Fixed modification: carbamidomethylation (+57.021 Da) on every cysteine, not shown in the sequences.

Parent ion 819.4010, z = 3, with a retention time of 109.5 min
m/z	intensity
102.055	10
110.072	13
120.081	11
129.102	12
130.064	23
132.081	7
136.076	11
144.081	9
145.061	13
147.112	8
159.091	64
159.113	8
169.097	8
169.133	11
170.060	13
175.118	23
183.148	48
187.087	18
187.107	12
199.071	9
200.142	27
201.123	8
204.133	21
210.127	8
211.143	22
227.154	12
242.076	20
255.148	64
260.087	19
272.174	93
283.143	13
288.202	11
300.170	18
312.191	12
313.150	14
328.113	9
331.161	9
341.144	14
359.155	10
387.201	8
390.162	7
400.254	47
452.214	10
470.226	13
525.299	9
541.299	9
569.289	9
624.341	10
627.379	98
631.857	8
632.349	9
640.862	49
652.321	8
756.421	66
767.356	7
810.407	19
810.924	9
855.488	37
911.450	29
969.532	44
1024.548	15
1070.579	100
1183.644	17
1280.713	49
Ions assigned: y1+ +K = 147.112; y2+ +G = 204.133; y4+ +PV = 400.254; y6+ +SH = 624.341; y8+ +GE = 810.407; y9+ +T = 911.450; b2+ +WL = 300.170; b3+ +S = 387.201; y1-H2O+ = 129.102; y2-NH3+ = 187.107; a2+ = 272.174; int STNS = 390.162; immonium E = 102.055; immonium H = 110.072; immonium W = 159.091
Assignment: WLSTNSLDVEESALTGESHPVGK (prob. 0.90)
Modifications: none
Theoretical neutral mass: 2455.1867 Da
Bond coverage: 8 of 22
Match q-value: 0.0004
Neutral mass: 2455.181 Da

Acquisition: Peptides were produced with trypsin as the protease. Data were collected with HCD fragmentation on Q Exactive.